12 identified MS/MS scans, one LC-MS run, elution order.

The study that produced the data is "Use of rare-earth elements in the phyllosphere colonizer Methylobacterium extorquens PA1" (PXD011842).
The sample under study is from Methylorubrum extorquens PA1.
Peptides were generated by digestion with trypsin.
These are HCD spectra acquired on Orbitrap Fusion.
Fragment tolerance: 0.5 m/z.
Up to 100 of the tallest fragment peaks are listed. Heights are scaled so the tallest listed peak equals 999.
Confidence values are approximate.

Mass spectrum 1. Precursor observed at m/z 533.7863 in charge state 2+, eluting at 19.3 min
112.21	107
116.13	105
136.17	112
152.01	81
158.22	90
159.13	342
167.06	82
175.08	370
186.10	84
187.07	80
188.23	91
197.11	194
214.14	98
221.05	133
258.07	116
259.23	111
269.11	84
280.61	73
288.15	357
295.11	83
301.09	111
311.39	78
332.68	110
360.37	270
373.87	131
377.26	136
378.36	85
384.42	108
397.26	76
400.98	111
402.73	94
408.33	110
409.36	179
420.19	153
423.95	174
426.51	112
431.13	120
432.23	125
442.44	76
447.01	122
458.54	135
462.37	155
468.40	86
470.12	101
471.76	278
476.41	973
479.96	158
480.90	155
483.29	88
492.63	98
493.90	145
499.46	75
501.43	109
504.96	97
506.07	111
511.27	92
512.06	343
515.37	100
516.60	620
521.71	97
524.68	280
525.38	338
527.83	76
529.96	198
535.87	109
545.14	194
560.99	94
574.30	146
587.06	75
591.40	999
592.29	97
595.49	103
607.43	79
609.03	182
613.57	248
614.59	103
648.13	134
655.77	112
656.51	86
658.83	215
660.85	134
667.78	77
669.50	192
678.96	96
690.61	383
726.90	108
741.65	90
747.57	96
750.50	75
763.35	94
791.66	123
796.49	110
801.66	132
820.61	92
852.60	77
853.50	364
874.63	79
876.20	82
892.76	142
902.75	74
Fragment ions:
| m/z | ion |
|---|---|
| 175.08 | y1 +R |
| 476.41 | y4 +VTT |
| 591.40 | y5 +D |
| 690.61 | y6 +V |
| 853.50 | y7 +Y |
| 158.22 | y1-NH3 |
| 197.11 | b2-NH3 |
| 874.63 | b8-H2O |
| 360.37 | b3-NH3 or y3-NH3 |
| 377.26 | b3 or y3 |
| 136.17 | imm(Y) |
| 592.29 | y5 iso1 |
Shortlist:
* GRYVDVTTR	99%
Mass error: +1.3 ppm | Share of listed intensity explained: 26% | Bonds covered: 5 of 8 | Source protein: Enoyl-[acyl-carrier-protein] reductase [NADH] (fabI, A0A1S1PBD6) | Residues: 104-112 | Order taken from the database: G1-R2, V6-T8

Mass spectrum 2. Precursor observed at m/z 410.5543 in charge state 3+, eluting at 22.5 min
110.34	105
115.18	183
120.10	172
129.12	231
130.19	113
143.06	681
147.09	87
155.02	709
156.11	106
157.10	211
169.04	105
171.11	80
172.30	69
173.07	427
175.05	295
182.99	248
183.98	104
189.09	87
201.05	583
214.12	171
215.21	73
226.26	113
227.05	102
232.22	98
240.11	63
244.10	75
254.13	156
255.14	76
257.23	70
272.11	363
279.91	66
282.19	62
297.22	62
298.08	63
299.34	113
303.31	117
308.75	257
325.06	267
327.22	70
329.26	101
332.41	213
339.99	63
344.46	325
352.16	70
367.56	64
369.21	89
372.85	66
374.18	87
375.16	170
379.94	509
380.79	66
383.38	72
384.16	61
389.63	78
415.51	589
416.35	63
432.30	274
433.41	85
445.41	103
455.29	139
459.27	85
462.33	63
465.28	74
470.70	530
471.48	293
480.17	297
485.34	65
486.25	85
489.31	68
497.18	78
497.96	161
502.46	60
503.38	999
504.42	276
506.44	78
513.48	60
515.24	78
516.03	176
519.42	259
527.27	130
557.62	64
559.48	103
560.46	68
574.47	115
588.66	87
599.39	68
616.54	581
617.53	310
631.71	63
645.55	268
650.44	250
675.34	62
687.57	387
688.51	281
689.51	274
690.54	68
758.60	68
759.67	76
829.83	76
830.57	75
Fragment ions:
| m/z | ion |
|---|---|
| 147.09 | y1 +K |
| 303.31 | y2 +R |
| 432.30 | y3 +E |
| 503.38 | y4 +A |
| 616.54 | y5 +L |
| 687.57 | y6 +A |
| 344.46 | y6++ |
| 758.60 | y7 +A |
| 379.94 | y7++ |
| 415.51 | y8++ +A |
| 480.17 | y9++ +E |
| 201.05 | b2 +EA |
| 129.12 | y1-H2O |
| 485.34 | y4-H2O |
| 254.13 | b3-H2O |
| 173.07 | a2 |
| 244.10 | a3 |
| 272.11 | b3 or b6++ |
| 433.41 | y3 iso1 |
| 504.42 | y4 iso1 |
| 617.53 | y5 iso1 |
Shortlist:
* EAAEAAALAERK	99%
Mass error: -0.1 ppm | Share of listed intensity explained: 39% | Bonds covered: 10 of 11 | Source protein: Uncharacterized protein (KEC54_22240, A0A1P8QPV4) | Residues: 89-100 | Order taken from the database: E1-A2

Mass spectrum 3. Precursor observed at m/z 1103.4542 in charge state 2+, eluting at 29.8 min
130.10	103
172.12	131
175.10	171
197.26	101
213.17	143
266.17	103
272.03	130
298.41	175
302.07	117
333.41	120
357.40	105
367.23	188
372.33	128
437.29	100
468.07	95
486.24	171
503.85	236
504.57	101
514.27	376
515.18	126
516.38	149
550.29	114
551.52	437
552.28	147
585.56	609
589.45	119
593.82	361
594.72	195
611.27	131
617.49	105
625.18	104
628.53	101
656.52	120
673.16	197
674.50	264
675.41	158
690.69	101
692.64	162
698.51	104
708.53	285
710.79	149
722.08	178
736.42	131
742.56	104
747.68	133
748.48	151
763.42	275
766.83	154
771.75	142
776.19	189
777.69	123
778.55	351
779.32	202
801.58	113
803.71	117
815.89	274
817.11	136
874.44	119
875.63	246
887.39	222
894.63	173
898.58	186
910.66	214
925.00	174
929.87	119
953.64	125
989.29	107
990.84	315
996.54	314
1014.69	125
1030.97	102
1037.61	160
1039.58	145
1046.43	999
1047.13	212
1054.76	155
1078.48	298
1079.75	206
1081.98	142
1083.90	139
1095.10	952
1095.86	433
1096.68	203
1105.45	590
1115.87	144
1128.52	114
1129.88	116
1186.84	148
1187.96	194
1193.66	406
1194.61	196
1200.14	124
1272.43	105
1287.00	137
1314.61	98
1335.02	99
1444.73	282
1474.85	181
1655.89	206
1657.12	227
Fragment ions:
| m/z | ion |
|---|---|
| 551.52 | y5 |
| 763.42 | y7 +PD |
| 1078.48 | y10 +EGE |
| 1193.66 | y11 +D |
| 925.00 | y17++ |
| 1046.43 | y19++ +LE |
| 516.38 | b5 |
| 898.58 | b8 +PRE |
| 1128.52 | b10 +DD |
| 1314.61 | b12 +EG |
| 1655.89 | b15 +EPD |
| 874.44 | y8-H2O |
| 996.54 | b9-NH3 |
| 1194.61 | y11 iso1 |
Shortlist:
* DLESAPREDDEGEPDSSSRD	99%
Mass error: -0.1 ppm | Share of listed intensity explained: 20% | Bonds covered: 9 of 19 | Source protein: Ribosome-binding factor A (rbfA, A9W681) | Residues: 126-145 | Order taken from the database: L2-E3, S4-A5, P6-E8, E11-G12, P14-D15, S16-D20

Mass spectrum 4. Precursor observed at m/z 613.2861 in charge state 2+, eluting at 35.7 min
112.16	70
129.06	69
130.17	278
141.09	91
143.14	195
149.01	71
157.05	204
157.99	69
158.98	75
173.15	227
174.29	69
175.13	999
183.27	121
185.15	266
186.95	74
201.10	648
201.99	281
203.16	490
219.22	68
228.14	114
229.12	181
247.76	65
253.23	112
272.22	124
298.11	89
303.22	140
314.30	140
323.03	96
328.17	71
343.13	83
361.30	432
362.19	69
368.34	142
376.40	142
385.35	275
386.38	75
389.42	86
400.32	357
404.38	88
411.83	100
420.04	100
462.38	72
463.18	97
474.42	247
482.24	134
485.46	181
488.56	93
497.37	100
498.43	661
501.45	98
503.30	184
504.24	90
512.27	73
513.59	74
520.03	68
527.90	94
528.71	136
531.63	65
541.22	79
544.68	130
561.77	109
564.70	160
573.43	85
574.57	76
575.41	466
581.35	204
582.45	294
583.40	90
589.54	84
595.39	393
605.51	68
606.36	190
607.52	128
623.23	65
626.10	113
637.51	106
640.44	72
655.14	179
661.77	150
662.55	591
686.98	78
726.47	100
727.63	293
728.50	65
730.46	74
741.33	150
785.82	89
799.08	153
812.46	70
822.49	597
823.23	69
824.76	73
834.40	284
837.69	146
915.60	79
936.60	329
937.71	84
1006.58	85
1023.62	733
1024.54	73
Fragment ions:
| m/z | ion |
|---|---|
| 361.30 | y2 +WR |
| 474.42 | y3 +L |
| 575.41 | y4 +T |
| 662.55 | y5 +S |
| 822.49 | y6 +C[Carbamidomethyl] |
| 411.83 | y6++ |
| 936.60 | y7 +N |
| 1023.62 | y8 +S |
| 512.27 | y8++ |
| 203.16 | b2 +TT |
| 404.38 | b4 +SN |
| 1006.58 | y8-NH3 |
| 185.15 | b2-H2O |
| 272.22 | b3-H2O |
| 175.13 | y1 or a2 |
| 362.19 | y2 iso1 |
| 937.71 | y7 iso1 |
| 1024.54 | y8 iso1 |
Shortlist:
* TTSNC[Carbamidomethyl]STLWR	99%
Mass error: +1.6 ppm | Share of listed intensity explained: 34% | Bonds covered: 7 of 9 | Source protein: DNA-binding transcriptional regulator NtrC (glnG, A0A1S1P8H2) | Residues: 32-41 | Order taken from the database: W9-R10

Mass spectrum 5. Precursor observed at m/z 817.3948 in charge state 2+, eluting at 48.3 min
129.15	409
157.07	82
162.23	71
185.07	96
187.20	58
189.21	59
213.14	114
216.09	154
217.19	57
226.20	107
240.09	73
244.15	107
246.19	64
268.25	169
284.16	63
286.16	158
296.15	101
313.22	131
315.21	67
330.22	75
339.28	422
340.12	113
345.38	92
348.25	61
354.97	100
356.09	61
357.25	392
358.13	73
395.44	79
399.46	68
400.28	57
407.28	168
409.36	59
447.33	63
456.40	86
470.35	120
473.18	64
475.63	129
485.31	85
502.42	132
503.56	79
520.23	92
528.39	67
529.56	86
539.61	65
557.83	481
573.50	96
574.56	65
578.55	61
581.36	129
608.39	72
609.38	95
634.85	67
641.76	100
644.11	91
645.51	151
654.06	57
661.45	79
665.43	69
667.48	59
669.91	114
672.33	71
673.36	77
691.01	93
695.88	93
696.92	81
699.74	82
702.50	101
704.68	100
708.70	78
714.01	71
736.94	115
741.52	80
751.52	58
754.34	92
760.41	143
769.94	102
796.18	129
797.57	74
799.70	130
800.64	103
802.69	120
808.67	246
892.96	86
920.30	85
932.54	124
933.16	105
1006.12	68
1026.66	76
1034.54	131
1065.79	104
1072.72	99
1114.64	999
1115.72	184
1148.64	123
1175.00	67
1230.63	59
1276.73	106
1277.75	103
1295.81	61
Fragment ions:
| m/z | ion |
|---|---|
| 246.19 | y2 +AR |
| 645.51 | y7 |
| 760.41 | y8 +D |
| 1114.64 | y12 |
| 557.83 | y12++ |
| 185.07 | b2 +AI |
| 286.16 | b3 +T |
| 357.25 | b4 +A |
| 520.23 | b5 +Y |
| 485.31 | y5-H2O |
| 268.25 | b3-H2O |
| 339.28 | b4-H2O |
| 502.42 | b5-H2O |
| 157.07 | a2 or y1-H2O |
| 808.67 | precursor-H2O++ |
| 1115.72 | y12 iso1 |
Shortlist:
* AITAYPDAADAAAGEAR	99%
Mass error: +0.4 ppm | Share of listed intensity explained: 34% | Bonds covered: 7 of 16 | Order taken from the database: A1-I2, P6-A9, A11-E15, A16-R17

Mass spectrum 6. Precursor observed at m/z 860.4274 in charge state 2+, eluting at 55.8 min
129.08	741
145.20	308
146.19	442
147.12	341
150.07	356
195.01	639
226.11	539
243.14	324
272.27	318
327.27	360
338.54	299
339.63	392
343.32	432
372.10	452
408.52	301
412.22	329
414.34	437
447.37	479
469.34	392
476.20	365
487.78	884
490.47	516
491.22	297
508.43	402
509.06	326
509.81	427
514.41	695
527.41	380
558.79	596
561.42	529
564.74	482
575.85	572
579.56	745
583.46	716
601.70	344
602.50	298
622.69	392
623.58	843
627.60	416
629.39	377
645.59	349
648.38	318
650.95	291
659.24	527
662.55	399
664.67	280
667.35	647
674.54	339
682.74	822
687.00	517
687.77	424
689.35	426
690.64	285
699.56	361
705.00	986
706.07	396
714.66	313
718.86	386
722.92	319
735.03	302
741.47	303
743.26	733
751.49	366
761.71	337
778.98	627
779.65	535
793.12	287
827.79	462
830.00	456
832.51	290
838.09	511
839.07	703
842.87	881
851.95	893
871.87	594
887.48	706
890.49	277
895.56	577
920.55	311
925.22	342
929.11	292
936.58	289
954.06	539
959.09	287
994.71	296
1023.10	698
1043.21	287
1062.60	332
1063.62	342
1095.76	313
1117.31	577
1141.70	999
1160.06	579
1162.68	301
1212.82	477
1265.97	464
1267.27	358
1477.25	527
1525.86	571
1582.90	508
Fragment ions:
| m/z | ion |
|---|---|
| 447.37 | y8++ |
| 994.71 | y9 +T |
| 1141.70 | y10 +F |
| 1212.82 | y11 +A |
| 1525.86 | y14 +AEL |
| 1582.90 | y15 +G |
| 195.01 | b2 +HG |
| 508.43 | b5 +AEL |
| 579.56 | b6 +A |
| 327.27 | y3-H2O |
| 561.42 | b6-H2O |
Shortlist:
* HGAELAFTYQGEALGR	90%
Mass error: +1.5 ppm | Share of listed intensity explained: 13% | Bonds covered: 6 of 15 | Source protein: Enoyl-[acyl-carrier-protein] reductase [NADH] (fabI, A0A1S1PBD6) | Residues: 32-47 | Order taken from the database: A3-L5, Y9-R16

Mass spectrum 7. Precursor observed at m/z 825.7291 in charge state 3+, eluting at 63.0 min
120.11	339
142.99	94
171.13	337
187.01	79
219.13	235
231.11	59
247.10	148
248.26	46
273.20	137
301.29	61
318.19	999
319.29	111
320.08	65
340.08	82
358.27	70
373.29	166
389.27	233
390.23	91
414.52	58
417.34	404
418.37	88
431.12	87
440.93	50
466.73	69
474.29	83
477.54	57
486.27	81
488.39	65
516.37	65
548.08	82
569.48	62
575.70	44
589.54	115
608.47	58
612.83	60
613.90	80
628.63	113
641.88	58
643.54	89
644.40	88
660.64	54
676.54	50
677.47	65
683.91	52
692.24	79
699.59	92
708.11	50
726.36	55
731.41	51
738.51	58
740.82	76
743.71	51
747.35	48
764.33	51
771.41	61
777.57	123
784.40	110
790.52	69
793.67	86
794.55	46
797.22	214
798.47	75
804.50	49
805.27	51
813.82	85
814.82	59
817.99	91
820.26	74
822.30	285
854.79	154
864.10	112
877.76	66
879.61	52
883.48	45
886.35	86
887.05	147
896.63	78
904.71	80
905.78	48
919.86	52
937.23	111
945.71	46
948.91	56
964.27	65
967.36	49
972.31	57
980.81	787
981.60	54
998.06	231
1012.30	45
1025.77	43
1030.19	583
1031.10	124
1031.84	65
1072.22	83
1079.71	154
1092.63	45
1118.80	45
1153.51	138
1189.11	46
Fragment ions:
| m/z | ion |
|---|---|
| 373.29 | y3 +PEK |
| 474.29 | y4 +T |
| 589.54 | y5 +D |
| 797.22 | y7 +AH |
| 1153.51 | y10 +EQV |
| 793.67 | y14++ |
| 822.30 | y15++ +G |
| 886.35 | y16++ +E |
| 937.23 | y17++ +T |
| 980.81 | y18++ +S |
| 1030.19 | y19++ +V |
| 1079.71 | y20++ +V |
| 171.13 | b2 +VA |
| 318.19 | b3 +F |
| 417.34 | b4 +V |
| 516.37 | b5 +V |
| 548.08 | b11++ |
| 784.40 | y14-H2O++ |
| 142.99 | a2 |
| 389.27 | a4 |
| 120.11 | imm(F) |
| 418.37 | b4 iso1 |
Shortlist:
* VAFVVSTEGGM[Oxidation]DIEQVAHDTPEK	99%
Mass error: +0.8 ppm | Share of listed intensity explained: 49% | Bonds covered: 14 of 22 | Source protein: Succinate--CoA ligase [ADP-forming] subunit beta (sucC, A0A1S1P7B2) | Residues: 131-153 | Order taken from the database: V1-A2, G10-M11, D12-I13, E14-V16, A17-H18, P21-K23

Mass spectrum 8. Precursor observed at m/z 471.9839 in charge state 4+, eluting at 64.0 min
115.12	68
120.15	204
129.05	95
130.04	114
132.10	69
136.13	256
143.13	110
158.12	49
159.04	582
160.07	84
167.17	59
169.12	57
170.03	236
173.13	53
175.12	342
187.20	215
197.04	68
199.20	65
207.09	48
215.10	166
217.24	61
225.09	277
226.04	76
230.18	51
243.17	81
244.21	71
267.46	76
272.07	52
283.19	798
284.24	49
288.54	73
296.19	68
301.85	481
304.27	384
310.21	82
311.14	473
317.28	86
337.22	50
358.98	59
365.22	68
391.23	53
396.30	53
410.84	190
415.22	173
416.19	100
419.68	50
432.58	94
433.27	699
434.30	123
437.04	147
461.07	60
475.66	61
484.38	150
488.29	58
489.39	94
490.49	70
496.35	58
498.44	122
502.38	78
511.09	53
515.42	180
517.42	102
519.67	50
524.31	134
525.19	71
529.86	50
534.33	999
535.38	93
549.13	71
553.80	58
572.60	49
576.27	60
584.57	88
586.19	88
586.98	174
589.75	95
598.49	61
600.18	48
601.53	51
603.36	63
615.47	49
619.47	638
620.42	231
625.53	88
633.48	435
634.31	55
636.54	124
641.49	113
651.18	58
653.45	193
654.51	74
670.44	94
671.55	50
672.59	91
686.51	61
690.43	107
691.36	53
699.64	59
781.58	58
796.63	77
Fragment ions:
| m/z | ion |
|---|---|
| 175.12 | y1 +R |
| 304.27 | y2 +E |
| 433.27 | y3 +E |
| 619.47 | y4 +W |
| 310.21 | y4++ |
| 690.43 | y5 +A |
| 225.09 | b2 +SH |
| 296.19 | b3 +A |
| 524.31 | b5 +DL |
| 653.45 | b6 +E |
| 781.58 | b7 +K |
| 498.44 | b9++ +TI |
| 415.22 | y3-H2O |
| 159.04 | imm(W) |
| 434.30 | y3 iso1 |
| 620.42 | y4 iso1 |
| 654.51 | b6 iso1 |
| 691.36 | y5 iso1 |
Shortlist:
* SHADLEKTIEAAWEER	99%
Mass error: +2.7 ppm | Share of listed intensity explained: 31% | Bonds covered: 11 of 15 | Source protein: 2,3,4,5-tetrahydropyridine-2,6-dicarboxylate N-succinyltransferase (dapD, A9W317) | Residues: 2-17 | Order taken from the database: S1-H2, D4-L5, T8-I9, E10-A11

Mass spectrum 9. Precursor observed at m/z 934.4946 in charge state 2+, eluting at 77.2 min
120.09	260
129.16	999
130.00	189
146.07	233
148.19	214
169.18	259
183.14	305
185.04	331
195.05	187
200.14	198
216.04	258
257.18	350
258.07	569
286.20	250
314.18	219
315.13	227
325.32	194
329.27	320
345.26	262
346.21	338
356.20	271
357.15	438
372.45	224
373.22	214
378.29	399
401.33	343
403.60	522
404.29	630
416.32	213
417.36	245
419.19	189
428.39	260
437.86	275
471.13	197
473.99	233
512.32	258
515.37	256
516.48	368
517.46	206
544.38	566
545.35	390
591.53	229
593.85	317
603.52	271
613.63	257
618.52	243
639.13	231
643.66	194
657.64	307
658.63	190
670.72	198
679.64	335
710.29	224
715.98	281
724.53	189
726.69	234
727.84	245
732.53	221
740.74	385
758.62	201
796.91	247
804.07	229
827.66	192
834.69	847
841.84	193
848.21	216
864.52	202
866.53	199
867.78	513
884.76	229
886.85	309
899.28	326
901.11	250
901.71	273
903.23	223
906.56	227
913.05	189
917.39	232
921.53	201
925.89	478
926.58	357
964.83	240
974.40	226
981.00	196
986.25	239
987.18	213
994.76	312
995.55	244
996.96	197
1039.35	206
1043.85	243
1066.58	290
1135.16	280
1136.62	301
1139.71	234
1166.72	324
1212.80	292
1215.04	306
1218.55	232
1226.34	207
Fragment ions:
| m/z | ion |
|---|---|
| 346.21 | y3 +AQK |
| 732.53 | y7 |
| 994.76 | y9 +FD |
| 1212.80 | y11 +FA |
| 834.69 | y15++ |
| 329.27 | b3 +SLK |
| 428.39 | b4 +V |
| 1136.62 | b10 |
| 129.16 | y1-H2O |
| 257.18 | y2-H2O |
| 183.14 | b2-H2O |
| 515.37 | a5 |
| 925.89 | precursor-H2O++ |
| 120.09 | imm(F) |
Shortlist:
* SLKVDLFAFDTEGVAQK	90%
Mass error: +1.0 ppm | Share of listed intensity explained: 19% | Bonds covered: 7 of 16 | Order taken from the database: S1-L2, D5-L6, F7-A8, F9-D10, T11-V14, A15-K17

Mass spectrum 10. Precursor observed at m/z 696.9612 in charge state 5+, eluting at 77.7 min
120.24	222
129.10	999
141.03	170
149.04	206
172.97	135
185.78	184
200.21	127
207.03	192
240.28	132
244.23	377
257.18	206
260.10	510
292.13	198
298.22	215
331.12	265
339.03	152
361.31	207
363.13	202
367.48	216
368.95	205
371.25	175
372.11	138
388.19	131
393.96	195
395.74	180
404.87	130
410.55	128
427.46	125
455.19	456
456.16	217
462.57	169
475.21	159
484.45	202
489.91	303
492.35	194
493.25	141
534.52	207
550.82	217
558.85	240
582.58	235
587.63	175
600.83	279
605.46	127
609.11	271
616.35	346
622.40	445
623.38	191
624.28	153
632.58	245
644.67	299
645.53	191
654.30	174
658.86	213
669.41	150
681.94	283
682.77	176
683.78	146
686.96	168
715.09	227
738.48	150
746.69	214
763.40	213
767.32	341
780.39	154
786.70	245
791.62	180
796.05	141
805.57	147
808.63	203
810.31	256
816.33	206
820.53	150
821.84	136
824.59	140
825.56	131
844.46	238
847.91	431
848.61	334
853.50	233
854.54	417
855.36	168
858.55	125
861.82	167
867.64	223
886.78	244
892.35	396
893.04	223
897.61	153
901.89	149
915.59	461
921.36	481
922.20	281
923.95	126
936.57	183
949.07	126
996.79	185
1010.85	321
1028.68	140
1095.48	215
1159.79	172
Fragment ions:
| m/z | ion |
|---|---|
| 244.23 | y2 +KP |
| 767.32 | y14++ |
| 616.35 | y17+++ +PTD |
| 854.54 | y24+++ |
| 260.10 | b2 +MQ |
| 331.12 | b3 +A |
| 622.40 | b5 +YQ |
| 921.36 | b8 +VSI |
| 489.91 | b9++ +G |
| 120.24 | imm(F) |
| 623.38 | b5 iso1 |
| 922.20 | b8 iso1 |
Shortlist:
* MQAYQVSIGTLDKEAPTDGLFDAKPFDAVKKP	99%
Mass error: +1.4 ppm | Share of listed intensity explained: 19% | Bonds covered: 8 of 31 | Order taken from the database: M1-Q2, Y4-Q5, V6-I8, T10-A15, P16-D18, G19-K30, K31-P32

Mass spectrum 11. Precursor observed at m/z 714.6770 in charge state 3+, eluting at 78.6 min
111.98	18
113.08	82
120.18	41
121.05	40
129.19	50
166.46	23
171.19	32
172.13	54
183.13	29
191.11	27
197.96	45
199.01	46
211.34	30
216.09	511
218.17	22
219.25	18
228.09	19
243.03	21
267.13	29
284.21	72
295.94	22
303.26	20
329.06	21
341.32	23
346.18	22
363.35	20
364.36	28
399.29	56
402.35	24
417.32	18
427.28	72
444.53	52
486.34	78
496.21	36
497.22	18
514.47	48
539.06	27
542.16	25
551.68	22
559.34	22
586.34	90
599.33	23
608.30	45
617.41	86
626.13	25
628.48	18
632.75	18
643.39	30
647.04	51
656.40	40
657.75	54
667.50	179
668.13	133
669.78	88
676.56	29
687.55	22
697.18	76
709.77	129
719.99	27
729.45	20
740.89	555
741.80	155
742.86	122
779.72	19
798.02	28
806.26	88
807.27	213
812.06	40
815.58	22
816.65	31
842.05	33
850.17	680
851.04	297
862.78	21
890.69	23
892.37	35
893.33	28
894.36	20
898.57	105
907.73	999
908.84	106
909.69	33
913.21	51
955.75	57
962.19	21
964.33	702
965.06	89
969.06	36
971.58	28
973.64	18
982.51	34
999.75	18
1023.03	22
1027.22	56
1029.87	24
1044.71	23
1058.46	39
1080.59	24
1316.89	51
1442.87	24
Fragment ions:
| m/z | ion |
|---|---|
| 363.35 | y3 +GMR |
| 815.58 | y7 |
| 971.58 | y8 +R |
| 667.50 | y11++ +TC[Carbamidomethyl]T |
| 740.89 | y12++ +F |
| 806.26 | y13++ +M |
| 850.17 | y14++ +S |
| 907.73 | y15++ +D |
| 964.33 | y16++ +L |
| 216.09 | b2 +TN |
| 329.06 | b3 +L |
| 586.34 | b10++ |
| 346.18 | y3-NH3 |
| 898.57 | y15-H2O++ |
| 427.28 | b4-NH3 |
| 892.37 | b8-H2O |
| 120.18 | imm(F) |
Shortlist:
* TNLDSMFTC[Carbamidomethyl]TRPLIEGMR	99%
Mass error: +1.1 ppm | Share of listed intensity explained: 52% | Bonds covered: 9 of 17 | Order taken from the database: T1-N2, T8-T10, P12-E15, G16-R18

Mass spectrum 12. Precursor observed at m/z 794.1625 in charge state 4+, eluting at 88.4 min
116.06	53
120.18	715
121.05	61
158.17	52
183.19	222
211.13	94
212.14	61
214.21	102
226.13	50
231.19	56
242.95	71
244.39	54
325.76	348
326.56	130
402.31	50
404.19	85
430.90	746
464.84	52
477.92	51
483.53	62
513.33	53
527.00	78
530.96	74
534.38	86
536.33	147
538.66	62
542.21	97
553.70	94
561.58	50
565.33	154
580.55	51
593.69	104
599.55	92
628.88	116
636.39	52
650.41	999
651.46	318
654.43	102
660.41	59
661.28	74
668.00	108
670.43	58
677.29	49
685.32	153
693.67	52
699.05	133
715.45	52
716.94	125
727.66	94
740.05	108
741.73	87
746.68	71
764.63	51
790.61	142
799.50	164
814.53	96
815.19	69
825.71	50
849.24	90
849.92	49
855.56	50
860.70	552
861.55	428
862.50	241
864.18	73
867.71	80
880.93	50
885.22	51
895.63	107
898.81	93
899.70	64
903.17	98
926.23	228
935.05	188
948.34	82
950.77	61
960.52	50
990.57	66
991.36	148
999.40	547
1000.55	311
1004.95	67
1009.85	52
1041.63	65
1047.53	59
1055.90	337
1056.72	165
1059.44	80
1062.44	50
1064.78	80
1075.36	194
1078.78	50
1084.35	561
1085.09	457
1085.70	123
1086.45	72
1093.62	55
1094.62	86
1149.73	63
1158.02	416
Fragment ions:
| m/z | ion |
|---|---|
| 650.41 | y5 |
| 325.76 | y5++ |
| 860.70 | y7 +PL |
| 430.90 | y7++ |
| 1064.78 | y9 +GF |
| 867.71 | y15++ |
| 903.17 | y16++ +A |
| 628.88 | b12++ |
| 685.32 | b13++ +L |
| 898.81 | b17++ |
| 999.40 | b19++ +AE |
| 1055.90 | b20++ +L |
| 1084.35 | b21++ +G |
| 1158.02 | b22++ +F |
| 120.18 | imm(F) |
| 651.46 | y5 iso1 |
Shortlist:
* ELRPGLTSSEADLARAEAELGFPLPQSYR	90%
Mass error: +1.8 ppm | Share of listed intensity explained: 43% | Bonds covered: 9 of 28 | Order taken from the database: E1-D12, R15-E17, A18-E19, P23-L24, P25-R29